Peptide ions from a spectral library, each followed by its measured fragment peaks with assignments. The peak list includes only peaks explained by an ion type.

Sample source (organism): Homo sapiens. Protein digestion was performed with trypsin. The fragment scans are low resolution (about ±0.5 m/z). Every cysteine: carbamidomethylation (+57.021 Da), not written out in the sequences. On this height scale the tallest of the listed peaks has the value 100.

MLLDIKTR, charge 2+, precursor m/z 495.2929
(859.54, 11) = y7+ isotope
(858.57, 22) = y7+
(746.48, 35) = y6+ isotope
(745.52, 89) = y6+
(728.45, 4) = y6-NH3+
(633.41, 16) = y5+ isotope
(632.43, 57) = y5+
(615.33, 4) = y5-NH3+
(614.36, 3) = y5-H2O+
(518.39, 10) = y4+ isotope
(517.38, 41) = y4+
(500.35, 4) = y4-NH3+
(486.46, 4) = p-H2O++
(473.28, 7) = b4+
(429.83, 16) = y7++
(404.31, 15) = y3+
(373.21, 29) = y6++
(358.28, 3) = b3+
(276.19, 7) = y2+
(259.25, 11) = y4++ or y2-NH3+
(245.13, 37) = b2+
(227.15, 7) = b2-H2O+
(217.18, 100) = a2+
(175.13, 12) = y1+
(157.15, 11) = y1-H2O+
ID confidence: 0.99

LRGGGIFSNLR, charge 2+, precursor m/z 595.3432
(1015.72, 26) = b10+
(921.52, 38) = y9+ isotope
(920.59, 95) = y9+
(902.53, 38) = b9+
(863.53, 27) = y8+
(788.49, 25) = b8+
(701.52, 27) = b7+
(636.43, 25) = y5+
(586.28, 33) = p-H2O++
(538.76, 29) = y10++
(270.16, 29) = b2+
(253.22, 54) = b2-NH3+
(175.06, 100) = y1+
(158.05, 30) = y1-NH3+
(120.08, 74) = immonium F
ID confidence: 0.99

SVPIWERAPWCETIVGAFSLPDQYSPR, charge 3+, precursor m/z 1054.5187
(1488.65, 8) = y25++
(1437.68, 18) = y13+ isotope
(1436.71, 28) = y13+
(1338.61, 36) = y12+ isotope
(1337.64, 44) = y12+
(1290.57, 8) = y22++
(1280.79, 8) = y11+
(1222.60, 9) = b10+
(1210.58, 22) = y10+ isotope
(1209.58, 36) = y10+
(1062.51, 38) = y9+
(975.49, 17) = y8+
(939.45, 14) = b8+
(868.46, 14) = b7+
(862.44, 100) = y7+
(806.79, 12) = b13++
(797.83, 10) = b13-H2O++
(650.34, 22) = y5+
(359.16, 9) = y3+
(341.23, 8) = y3-H2O+
(284.12, 10) = b3+
(272.15, 16) = y2+
(187.05, 10) = b2+
(159.01, 21) = immonium W
ID confidence: 0.99